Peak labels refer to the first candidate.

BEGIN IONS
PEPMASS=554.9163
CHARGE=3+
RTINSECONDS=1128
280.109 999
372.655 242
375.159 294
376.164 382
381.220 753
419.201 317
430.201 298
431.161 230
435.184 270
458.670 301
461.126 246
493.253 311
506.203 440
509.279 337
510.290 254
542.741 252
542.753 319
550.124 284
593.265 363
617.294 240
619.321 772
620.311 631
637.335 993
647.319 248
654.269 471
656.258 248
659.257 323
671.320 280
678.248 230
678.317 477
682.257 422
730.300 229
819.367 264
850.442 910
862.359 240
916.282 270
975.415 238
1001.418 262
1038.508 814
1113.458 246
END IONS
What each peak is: y3 +HPK at 381.220, y4 +Q at 509.279, y5 +Q at 637.335, y7 +NV at 850.442, y9 +GM at 1038.508, y12^2+ +PGY at 678.317, b6 at 682.257, y5-17 at 620.311, a2 at 280.109, int PGYGM at 506.203
Best candidate: C[Carbamidomethyl]FPGYGMNVQQHPK (confidence 99%)
Intensity explained: 43%; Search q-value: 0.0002; Measured neutral mass: 1661.727 Da; Order not fixed by the main ion series: C1-F2, P3-Y5, N8-V9, H12-K14

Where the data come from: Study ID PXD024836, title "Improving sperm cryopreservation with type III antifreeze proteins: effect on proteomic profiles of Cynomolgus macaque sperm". The study asks how antifreeze protein III (AFP III) protects cynomolgus macaque sperm during cryopreservation. Sperm proteomes of three groups were compared: fresh sperm, sperm frozen-thawed without AFP III, and sperm frozen-thawed with 0.1 µg/ml AFP III. Washed sperm were sonicated in lysis buffer, and protein was quantified by BCA and digested with trypsin. Peptides were separated on a 25 cm C18 column with a nanoElute UHPLC and analysed label-free on a timsTOF Pro in PASEF mode. Sample details: organism: Macaca fascicularis; material: sperm. The digestion used trypsin. Acquired on timsTOF Pro.